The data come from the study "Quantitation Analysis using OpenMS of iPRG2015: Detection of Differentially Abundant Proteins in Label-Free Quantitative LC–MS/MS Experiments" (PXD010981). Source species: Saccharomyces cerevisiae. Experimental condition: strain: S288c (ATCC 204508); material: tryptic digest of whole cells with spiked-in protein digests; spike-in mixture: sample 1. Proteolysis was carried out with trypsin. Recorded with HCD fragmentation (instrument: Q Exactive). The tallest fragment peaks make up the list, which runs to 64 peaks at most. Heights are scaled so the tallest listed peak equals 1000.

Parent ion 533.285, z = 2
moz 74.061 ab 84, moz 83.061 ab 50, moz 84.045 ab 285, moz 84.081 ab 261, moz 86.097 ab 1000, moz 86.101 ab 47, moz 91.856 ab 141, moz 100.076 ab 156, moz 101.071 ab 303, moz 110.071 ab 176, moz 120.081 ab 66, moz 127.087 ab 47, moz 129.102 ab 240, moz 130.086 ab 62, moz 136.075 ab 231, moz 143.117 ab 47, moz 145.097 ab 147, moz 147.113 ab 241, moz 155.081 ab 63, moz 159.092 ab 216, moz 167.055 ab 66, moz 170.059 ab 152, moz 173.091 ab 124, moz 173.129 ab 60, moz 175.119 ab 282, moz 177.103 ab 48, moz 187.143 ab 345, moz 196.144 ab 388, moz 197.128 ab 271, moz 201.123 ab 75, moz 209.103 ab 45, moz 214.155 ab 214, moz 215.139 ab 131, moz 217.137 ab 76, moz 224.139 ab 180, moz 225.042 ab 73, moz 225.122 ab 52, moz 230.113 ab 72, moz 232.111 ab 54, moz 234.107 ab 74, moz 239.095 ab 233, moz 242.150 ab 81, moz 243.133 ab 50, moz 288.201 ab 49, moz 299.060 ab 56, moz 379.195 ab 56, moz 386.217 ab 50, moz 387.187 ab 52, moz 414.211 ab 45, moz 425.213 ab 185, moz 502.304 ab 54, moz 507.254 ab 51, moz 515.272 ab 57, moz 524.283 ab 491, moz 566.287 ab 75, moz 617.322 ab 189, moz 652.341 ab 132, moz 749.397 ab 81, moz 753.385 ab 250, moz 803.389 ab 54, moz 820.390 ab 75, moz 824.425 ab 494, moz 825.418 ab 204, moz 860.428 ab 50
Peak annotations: 74.061 immonium T, 84.045 immonium Q-NH3, 86.097 immonium L/I, 101.071 a1, 136.075 immonium Y, 145.097 int AT-CO, 155.081 int AT-H2O, 173.091 int AT, 175.119 y1, 214.155 a2, 224.139 b2-H2O, 225.122 b2-NH3, 230.113 int TQ, 242.150 b2, 425.213 y3, 507.254 y4-NH3, 524.283 y4, 652.341 y5, 753.385 y6, 824.425 y7
Possible identities: {"QLATQVYSR": 0.99}
Chemical formula: C46H76N14O15
Matched intensity: 48%
Bonds covered: 6 of 8
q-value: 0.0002
Protein match: Uncharacterized protein YJR107C-A (YJR107C-A, P0CT86)
Location: 30-38
Taxon: Saccharomyces cerevisiae
Order taken from the database: Q1-L2, Y7-S8